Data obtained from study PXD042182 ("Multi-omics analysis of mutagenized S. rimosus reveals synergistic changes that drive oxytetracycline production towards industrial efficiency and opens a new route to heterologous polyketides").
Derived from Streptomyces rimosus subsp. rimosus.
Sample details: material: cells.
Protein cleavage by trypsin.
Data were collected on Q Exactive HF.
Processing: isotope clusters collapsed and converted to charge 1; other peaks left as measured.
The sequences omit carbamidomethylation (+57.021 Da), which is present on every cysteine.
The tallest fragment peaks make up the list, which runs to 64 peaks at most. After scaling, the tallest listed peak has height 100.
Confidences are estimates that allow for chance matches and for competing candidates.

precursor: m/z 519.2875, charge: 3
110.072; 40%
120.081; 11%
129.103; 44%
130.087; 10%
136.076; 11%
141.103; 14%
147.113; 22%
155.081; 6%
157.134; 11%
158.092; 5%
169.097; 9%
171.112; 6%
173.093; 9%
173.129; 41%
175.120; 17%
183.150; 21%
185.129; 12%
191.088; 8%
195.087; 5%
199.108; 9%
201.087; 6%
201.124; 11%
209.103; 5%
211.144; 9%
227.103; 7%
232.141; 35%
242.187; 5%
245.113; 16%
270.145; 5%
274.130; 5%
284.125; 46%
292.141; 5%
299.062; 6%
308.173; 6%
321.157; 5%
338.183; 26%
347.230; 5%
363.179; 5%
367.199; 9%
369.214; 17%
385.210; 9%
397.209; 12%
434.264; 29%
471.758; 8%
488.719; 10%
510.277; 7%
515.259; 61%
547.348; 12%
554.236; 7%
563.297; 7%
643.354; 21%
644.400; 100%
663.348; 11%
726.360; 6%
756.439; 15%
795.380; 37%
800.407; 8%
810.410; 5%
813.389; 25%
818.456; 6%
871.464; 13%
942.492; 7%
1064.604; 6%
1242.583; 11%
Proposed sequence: SLGPHAYSVPISSIK - 99%
PTMs: none | Monoisotopic mass: 1554.8406 Da | Matched intensity: 44% | Organism: Streptomyces rimosus | Order not shown by the fragments: S1-L2, G3-H5, S13-I14
Labelled peaks: y1+ (147.113); y3+ (347.230); y4+ (434.264); y5+ (547.348); y6+ (644.400); y10+ (1064.604); b2+ (201.124); b6+ (563.297); b7+ (726.360); b8+ (813.389); y1-H2O+ (129.103); y1-NH3+ (130.087); y2-H2O+ (242.187); b8-H2O+ (795.380); a2+ (173.129); int(GPH) (292.141); int(GPHA) (363.179); int(PISS) (385.210); immonium H (110.072); immonium Y (136.076)